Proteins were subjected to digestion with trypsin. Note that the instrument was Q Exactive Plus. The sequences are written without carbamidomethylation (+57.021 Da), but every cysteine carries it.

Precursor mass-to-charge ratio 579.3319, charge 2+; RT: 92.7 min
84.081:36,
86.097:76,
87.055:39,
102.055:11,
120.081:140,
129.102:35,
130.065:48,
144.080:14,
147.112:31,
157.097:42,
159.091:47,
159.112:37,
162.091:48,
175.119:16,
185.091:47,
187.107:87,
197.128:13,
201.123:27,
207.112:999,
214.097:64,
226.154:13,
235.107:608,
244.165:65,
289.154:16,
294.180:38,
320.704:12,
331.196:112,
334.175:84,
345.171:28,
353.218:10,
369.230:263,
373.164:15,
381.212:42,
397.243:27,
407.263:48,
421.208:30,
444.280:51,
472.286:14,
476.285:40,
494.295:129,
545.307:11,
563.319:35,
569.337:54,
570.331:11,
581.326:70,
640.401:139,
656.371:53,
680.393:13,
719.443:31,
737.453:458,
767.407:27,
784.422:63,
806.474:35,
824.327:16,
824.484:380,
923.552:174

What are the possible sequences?
SFVSPPVLSPK - confident, 99%

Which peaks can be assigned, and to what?
a2 (207.112) | b2 (235.107) | y7 (737.453) | y8 (824.484) | y7^2 (369.230) | y9 (923.552) | imm. F (120.081) | y6 (640.401) | int. PPVLS (494.295) | y3 (331.196) | int. VS (187.107) | b3 (334.175) | imm. L/I (86.097) | y2 (244.165) | y4 (444.280) | int. PPVL (407.263) | int. SP (185.091) | int. SP-CO (157.097) | int. VSPP (381.212) | int. PPV (294.180) | int. VS-CO (159.112) | imm. K-NH3 (84.081) | y1-H2O (129.102) | y8-H2O (806.474) | y7-H2O (719.443) | y1 (147.112) | b4 (421.208) | int. LS (201.123) | int. PVLS (397.243) | int. PV (197.128) | y2-H2O (226.154) | y6^2 (320.704)

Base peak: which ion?
What appears at m/z 207.112 is a2, namely the first 2 residues (SF), charge 1+, minus CO.